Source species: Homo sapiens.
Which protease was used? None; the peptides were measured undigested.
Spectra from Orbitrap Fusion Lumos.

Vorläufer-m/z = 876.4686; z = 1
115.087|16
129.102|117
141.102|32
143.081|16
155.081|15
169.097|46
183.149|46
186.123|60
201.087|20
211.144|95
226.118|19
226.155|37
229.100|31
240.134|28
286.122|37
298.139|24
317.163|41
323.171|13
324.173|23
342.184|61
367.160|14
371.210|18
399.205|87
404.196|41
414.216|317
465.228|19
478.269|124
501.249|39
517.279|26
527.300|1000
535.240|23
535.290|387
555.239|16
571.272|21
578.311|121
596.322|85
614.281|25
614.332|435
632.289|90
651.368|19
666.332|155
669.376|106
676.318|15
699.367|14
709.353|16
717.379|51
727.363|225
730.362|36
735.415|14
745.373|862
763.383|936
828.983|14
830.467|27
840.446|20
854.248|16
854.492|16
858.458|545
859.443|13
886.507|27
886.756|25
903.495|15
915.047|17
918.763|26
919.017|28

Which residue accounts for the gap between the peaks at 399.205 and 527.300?
Delta = 128.095; match: lysine (K) (residue mass 128.095).

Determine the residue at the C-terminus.
Leucine or isoleucine (L/I).

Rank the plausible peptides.
IPMGKSML [99%]

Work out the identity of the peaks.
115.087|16 ?
129.102|117 ?
141.102|32 ?
143.081|16 ?
155.081|15 ?
169.097|46 ?
183.149|46 a2
186.123|60 int GK
201.087|20 ?
211.144|95 b2
226.118|19 ?
226.155|37 ?
229.100|31 int PM
240.134|28 ?
286.122|37 int PMG
298.139|24 ?
317.163|41 int MGK
323.171|13 ?
324.173|23 ?
342.184|61 b3
367.160|14 ?
371.210|18 a4
399.205|87 b4
404.196|41 int MGKS
414.216|317 int PMGK
465.228|19 ?
478.269|124 y4
501.249|39 int PMGKS
517.279|26 y5-H2O
527.300|1000 b5
535.240|23 ?
535.290|387 y5
555.239|16 ?
571.272|21 ?
578.311|121 ?
596.322|85 b6-H2O
614.281|25 ?
614.332|435 b6
632.289|90 int PMGKSM
651.368|19 ?
666.332|155 y6
669.376|106 ?
676.318|15 ?
699.367|14 ?
709.353|16 ?
717.379|51 a7
727.363|225 b7-H2O
730.362|36 ?
735.415|14 ?
745.373|862 b7
763.383|936 y7
828.983|14 ?
830.467|27 ?
840.446|20 ?
854.248|16 ?
854.492|16 ?
858.458|545 precursor-H2O
859.443|13 precursor-NH3
886.507|27 ?
886.756|25 ?
903.495|15 ?
915.047|17 ?
918.763|26 ?
919.017|28 ?

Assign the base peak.
That peak, m/z 527.300, is b5: the first 5 residues (IPMGK), charge 1+.